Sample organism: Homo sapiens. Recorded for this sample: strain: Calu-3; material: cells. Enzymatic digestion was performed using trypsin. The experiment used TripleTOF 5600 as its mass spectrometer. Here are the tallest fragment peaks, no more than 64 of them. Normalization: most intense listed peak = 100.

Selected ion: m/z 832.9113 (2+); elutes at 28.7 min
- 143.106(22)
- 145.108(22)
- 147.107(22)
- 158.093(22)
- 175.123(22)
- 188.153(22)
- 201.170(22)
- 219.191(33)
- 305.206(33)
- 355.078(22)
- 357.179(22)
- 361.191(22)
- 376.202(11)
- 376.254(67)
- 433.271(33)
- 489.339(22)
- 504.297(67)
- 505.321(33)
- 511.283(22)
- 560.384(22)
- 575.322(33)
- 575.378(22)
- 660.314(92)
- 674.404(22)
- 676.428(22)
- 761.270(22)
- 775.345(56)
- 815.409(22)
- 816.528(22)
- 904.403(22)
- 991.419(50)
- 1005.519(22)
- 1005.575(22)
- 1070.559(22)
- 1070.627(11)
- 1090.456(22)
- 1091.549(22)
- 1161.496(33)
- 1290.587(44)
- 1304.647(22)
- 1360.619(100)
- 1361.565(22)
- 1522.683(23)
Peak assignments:
ion	m/z
y7+	660.314
b1+	376.254
y8+	775.345
y10+	991.419
y12+	1161.496
b7+	1005.519
y1-NH3+	158.093
y1+	175.123
y3+	361.191
b4+	674.404
y11+	1090.456
b11+	1304.647
Matches: {"[iTRAQ8plex]-AQAVSEDAGGNEGR": "secure"}
Chemical formula: C59[13C]7H109N22[15N]O27
Calculated mass: 1663.8068 Da
Precursor error: +0.7 ppm
Intensity explained: 34%
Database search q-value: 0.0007
Taxon: Homo sapiens
Neutral mass: 1663.808 Da